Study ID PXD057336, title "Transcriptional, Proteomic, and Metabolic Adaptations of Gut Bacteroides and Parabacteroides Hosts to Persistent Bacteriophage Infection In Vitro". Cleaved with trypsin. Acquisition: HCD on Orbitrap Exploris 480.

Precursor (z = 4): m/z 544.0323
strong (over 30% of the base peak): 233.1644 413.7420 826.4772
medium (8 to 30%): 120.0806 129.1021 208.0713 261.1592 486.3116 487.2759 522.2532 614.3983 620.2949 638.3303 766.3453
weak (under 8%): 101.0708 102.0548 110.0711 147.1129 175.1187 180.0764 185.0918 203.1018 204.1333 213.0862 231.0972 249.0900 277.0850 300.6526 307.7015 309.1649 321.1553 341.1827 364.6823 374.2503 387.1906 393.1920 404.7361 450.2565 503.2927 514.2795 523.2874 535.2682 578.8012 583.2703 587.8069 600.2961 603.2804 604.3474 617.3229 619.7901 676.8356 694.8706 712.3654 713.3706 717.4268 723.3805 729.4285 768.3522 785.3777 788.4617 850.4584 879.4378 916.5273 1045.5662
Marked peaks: 175.1187 -> y1 +R | 374.2503 -> y3 +AK | 503.2927 -> y4 +E | 604.3474 -> y5 +T | 717.4268 -> y6 +L | 788.4617 -> y7 +A | 916.5273 -> y8 +Q | 1045.5662 -> y9 +E | 523.2874 -> y9++ | 587.8069 -> y10++ +E | 638.3303 -> y11++ +T | 694.8706 -> y12++ +L | 723.3805 -> y13++ +G | 387.1906 -> b3 +KEE | 600.2961 -> b5 +VN | 300.6526 -> b5++ | 364.6823 -> b6++ +Q | 785.3777 -> b7 +G | 393.1920 -> b7++ | 514.2795 -> y9-H2O++ | 578.8012 -> y10-H2O++ | 185.0918 -> b3-H2O++ | 583.2703 -> b5-NH3 | 768.3522 -> b7-NH3 | 620.2949 -> b11-H2O++ | 101.0708 -> Imm-Q | 102.0548 -> Imm-E
Proposed peptide: KEEVNQGLTEEQALTEAKR (confidence 99%)
Elemental formula: C90H153N27O35
Cleavages seen: 14 of 18
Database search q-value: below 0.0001
Stretches of unproven order: K1-E3, V4-N5, A17-K18